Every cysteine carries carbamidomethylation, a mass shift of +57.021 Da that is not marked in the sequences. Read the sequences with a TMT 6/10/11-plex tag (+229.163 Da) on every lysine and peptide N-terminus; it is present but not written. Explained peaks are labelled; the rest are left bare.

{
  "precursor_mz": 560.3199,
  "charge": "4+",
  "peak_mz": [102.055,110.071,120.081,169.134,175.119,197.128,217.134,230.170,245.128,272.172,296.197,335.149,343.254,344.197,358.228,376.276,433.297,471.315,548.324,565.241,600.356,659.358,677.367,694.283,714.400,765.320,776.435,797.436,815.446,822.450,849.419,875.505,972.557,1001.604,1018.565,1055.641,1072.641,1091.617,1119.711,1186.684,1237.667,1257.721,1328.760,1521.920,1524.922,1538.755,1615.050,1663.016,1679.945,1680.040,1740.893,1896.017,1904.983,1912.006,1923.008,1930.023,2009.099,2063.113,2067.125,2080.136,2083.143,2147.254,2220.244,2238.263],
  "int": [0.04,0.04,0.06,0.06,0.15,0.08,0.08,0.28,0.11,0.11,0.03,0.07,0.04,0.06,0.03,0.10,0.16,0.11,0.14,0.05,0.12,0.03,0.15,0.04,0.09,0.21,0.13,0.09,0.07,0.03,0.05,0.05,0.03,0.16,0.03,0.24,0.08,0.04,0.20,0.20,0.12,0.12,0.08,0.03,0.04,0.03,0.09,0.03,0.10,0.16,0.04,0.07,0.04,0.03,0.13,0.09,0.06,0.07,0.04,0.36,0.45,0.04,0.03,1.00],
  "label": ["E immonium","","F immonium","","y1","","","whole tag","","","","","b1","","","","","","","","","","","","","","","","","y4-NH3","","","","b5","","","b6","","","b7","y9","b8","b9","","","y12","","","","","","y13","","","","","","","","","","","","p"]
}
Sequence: IKGEDANAAACFKR
Match confidence: high
Other contenders: -
Modifications: only the fixed ones
Elemental formula: C89[13C]12H167N24[15N]3O27S
Calculated monoisotopic mass: 2237.2559 Da
Error: -2.4 ppm
Species: Homo sapiens
Neutral mass: 2237.250 Da
Order not shown by the fragments: G3-D5, A10-K13

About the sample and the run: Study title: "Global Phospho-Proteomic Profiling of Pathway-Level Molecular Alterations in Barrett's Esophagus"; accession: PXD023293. The sample was obtained from Homo sapiens. The sample: material: esophageal biopsy; multiplexed: Barrett's esophagus, paired adjacent normal and non-Barrett's control biopsies. For digestion, trypsin was used. Analysis was carried out on Q Exactive HF-X. Fragment m/z values are singly charged equivalents where a charge could be assigned, and as recorded otherwise.